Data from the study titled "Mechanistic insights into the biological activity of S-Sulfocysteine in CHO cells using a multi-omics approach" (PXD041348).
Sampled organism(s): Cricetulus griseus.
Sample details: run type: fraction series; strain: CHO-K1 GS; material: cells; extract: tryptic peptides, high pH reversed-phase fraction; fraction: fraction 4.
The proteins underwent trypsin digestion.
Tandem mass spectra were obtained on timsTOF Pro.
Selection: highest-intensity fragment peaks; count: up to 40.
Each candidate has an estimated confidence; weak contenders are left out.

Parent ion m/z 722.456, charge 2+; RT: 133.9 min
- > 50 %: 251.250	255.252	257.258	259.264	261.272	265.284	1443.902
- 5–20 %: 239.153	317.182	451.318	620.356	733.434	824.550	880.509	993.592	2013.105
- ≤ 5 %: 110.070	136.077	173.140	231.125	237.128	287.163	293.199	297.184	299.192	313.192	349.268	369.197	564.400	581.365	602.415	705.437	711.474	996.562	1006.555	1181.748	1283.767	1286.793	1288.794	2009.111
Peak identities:
| m/z | ion |
|---|---|
| 451.318 | y1 |
| 564.400 | y2 |
| 711.474 | y3 |
| 824.550 | y4 |
| 620.356 | b3 |
| 733.434 | b4 |
| 880.509 | b5 |
| 993.592 | b6 |
| 1443.902 | parent |
Candidate peptides:
* (tmtpro)-SLDLFIK(tmtpro), 90%
Calculated mass: 1442.8994 Da
Share of listed intensity explained: 14%
Bond coverage: 4 of 6
Protein's organism: Cricetulus griseus
Neutral mass: 1442.897 Da